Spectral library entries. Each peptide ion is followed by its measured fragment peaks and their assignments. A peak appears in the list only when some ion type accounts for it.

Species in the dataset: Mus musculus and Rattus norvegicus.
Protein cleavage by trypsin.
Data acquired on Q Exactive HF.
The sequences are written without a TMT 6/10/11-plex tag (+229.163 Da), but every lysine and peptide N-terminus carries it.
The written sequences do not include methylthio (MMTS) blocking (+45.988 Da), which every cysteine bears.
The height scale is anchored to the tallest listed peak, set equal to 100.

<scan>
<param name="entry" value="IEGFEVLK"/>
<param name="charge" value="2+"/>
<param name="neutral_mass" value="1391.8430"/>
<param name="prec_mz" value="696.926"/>
<masses>120.0801 230.1686 315.2569 334.1387 343.2519 376.2730 444.2987 472.2924 489.3580 529.3156 588.4250 648.3868 676.3835 687.9194 717.4663 777.4298 805.4219 864.5363 904.4937 921.5563 1017.5778 1050.5968</masses>
<heights>12 100 21 1 23 26 3 17 9 12 7 9 8 5 3 4 15 3 10 13 8 16</heights>
<annotation>"F immonium" "tag ion" "a1" "int(EGF)" "b1" "y1" "a2" "b2" "y2" "b3" "y3" "a4" "b4" "prec-H2O++" "y4" "a5" "b5" "y5" "b6" "y6" "b7" "y7"</annotation>
</scan>
Assignment confidence: almost certain, 99%